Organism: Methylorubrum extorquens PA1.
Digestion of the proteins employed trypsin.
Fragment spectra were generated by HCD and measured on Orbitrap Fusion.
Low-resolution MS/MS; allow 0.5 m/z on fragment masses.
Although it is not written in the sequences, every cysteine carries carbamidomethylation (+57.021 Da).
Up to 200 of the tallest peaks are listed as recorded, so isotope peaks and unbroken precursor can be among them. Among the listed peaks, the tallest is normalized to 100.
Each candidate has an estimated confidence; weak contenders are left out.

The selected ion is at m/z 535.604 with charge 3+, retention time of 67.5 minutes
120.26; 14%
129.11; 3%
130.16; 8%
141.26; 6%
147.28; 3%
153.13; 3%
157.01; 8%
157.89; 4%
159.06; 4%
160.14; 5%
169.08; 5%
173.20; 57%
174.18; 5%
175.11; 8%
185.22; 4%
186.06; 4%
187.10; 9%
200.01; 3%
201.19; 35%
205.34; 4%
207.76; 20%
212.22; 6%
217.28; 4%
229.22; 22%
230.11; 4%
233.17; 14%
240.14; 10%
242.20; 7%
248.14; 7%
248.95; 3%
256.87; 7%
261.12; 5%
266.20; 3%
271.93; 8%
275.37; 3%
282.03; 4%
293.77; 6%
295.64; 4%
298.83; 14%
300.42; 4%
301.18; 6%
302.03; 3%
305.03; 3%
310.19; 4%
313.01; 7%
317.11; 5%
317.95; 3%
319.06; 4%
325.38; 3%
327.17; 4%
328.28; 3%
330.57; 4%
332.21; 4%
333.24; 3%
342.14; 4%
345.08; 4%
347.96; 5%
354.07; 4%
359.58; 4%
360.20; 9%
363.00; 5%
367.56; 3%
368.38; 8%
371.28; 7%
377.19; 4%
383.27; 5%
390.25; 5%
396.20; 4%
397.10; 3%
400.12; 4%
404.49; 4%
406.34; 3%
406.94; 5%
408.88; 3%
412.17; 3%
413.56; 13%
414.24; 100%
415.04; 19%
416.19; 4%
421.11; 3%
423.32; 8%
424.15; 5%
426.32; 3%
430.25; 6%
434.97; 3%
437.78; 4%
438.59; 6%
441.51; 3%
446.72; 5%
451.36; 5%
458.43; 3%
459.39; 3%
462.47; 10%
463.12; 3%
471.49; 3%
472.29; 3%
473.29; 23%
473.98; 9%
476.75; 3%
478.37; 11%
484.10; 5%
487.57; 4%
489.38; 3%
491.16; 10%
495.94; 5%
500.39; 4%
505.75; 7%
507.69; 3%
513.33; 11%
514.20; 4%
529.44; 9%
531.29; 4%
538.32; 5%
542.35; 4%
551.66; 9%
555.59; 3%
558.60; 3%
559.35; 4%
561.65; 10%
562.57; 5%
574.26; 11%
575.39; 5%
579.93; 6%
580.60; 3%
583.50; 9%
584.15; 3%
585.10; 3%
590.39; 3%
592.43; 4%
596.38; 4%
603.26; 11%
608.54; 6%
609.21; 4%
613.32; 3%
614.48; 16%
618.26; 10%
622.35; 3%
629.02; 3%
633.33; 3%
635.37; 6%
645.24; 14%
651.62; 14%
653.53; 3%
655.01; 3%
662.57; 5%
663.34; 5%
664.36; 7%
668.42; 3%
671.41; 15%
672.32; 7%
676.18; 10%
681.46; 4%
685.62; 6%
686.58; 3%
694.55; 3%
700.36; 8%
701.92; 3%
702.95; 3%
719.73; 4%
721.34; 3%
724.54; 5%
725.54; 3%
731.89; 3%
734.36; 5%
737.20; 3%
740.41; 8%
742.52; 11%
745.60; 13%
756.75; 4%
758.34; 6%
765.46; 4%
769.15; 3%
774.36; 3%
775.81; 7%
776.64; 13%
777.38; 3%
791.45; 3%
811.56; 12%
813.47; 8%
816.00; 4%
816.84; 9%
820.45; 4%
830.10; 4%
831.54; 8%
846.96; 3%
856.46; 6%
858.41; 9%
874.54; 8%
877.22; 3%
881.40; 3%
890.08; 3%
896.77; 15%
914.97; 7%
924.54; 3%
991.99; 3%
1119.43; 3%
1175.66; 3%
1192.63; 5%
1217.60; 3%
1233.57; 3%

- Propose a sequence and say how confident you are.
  {"SLPMMMTAAGTVPAAR": "99%"}

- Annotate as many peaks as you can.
  175.11 -> y(1), 414.24 -> y(4), 207.76 -> y(4)^2+, 513.33 -> y(5), 614.48 -> y(6), 671.41 -> y(7), 742.52 -> y(8), 813.47 -> y(9), 201.19 -> b(2), 229.22 -> y(2)-17, 173.20 -> a(2), 514.20 -> y(5) 13C, 672.32 -> y(7) 13C

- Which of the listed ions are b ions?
  b2.